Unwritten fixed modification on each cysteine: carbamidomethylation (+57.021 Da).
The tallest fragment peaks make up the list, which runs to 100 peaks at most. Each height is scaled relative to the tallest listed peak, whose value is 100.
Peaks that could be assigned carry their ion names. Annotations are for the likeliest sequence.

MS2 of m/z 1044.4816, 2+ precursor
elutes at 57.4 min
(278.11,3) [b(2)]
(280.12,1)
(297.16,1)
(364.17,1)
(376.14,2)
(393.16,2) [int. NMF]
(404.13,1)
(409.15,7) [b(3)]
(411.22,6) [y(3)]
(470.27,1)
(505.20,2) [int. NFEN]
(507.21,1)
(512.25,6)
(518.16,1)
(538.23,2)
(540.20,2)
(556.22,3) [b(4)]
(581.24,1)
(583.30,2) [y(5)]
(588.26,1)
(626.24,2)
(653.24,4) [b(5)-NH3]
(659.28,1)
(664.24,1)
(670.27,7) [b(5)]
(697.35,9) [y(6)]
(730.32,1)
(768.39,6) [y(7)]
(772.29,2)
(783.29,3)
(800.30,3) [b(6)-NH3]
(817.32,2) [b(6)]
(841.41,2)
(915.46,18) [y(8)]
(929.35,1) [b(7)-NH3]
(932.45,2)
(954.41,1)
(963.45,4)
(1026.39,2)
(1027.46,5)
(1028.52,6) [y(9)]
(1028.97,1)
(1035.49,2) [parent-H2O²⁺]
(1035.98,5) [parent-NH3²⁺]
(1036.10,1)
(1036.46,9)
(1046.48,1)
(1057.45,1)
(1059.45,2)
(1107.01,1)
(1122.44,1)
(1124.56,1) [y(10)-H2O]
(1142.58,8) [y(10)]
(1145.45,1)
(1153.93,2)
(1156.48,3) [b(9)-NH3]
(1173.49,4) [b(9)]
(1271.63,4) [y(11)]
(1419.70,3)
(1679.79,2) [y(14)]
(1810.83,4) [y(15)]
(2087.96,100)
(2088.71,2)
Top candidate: YNMFNFENIFANATYTK 99%
PTMs: none | Formula: C97H134N22O28S | Precursor mass error: +1.3 ppm | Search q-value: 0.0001 | Neutral mass: 2086.949 Da | Residues the ladder does not order: Y1-N2, A13-T14, Y15-K17

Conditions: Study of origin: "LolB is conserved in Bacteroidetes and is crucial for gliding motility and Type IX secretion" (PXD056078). The origin of the sample is Flavobacterium johnsoniae. The proteins were cleaved with trypsin. Instrument: timsTOF Pro.